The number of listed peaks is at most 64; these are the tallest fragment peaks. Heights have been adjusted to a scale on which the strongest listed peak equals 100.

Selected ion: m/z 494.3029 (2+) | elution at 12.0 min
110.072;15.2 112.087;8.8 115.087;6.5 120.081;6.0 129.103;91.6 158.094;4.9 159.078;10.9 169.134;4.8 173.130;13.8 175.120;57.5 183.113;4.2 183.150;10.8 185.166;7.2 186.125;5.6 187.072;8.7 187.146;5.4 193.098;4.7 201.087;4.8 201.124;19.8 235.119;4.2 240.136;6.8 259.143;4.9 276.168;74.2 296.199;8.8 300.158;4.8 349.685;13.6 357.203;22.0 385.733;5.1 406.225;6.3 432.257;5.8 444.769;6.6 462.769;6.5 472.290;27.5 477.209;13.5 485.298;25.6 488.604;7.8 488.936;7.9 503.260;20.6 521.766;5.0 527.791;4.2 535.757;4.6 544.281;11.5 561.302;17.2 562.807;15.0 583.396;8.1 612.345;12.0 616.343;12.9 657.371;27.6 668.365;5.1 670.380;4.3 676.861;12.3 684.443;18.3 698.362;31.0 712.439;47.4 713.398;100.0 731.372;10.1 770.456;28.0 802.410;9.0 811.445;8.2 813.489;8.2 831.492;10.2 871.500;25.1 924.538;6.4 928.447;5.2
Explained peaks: 112.087 is R-NH3 immonium, 158.094 is y1-NH3, 173.130 is a2, 175.120 is y1, 183.113 is b2-H2O, 201.124 is b2, 259.143 is y2-NH3, 276.168 is y2, 296.199 is b3-H2O, 385.733 is y6-NH3^2, 444.769 is y7^2, 485.298 is prec-H2O^2, 583.396 is b5, 657.371 is y5-NH3, 684.443 is a6, 712.439 is b6, 770.456 is y6-NH3, 813.489 is b7, 871.500 is y7-NH3
Sequence: VTIIRETR
Confidence in the match: confident
Competing matches: none close
Chemical formula: C42H78N14O13
Explained intensity: 39%
Bond coverage: 5 of 7
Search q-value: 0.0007
Protein match: Ribonuclease Y (rny, A0A1M6B8V6)
Precursor neutral mass: 986.591 Da
Further peaks fit a co-eluting peptide: KEVAELLHEKER, 3+, precursor 494.28. Ions: 432.257 is y3, 561.302 is y4, 670.380 is b6, 698.362 is y5, 811.445 is y6

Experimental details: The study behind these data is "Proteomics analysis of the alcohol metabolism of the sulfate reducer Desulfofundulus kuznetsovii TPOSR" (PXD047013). Source species: Desulfofundulus sp. TPOSR. The sample: strain: TPOSR (DSM 110707); genome: GCF_011393055.1; material: cells; treatment: lactate (20 mM) as electron donor; time: mid-exponential phase. The protein sample was treated with trypsin for digestion. Instrument = Orbitrap Exploris 480; fragmentation = HCD.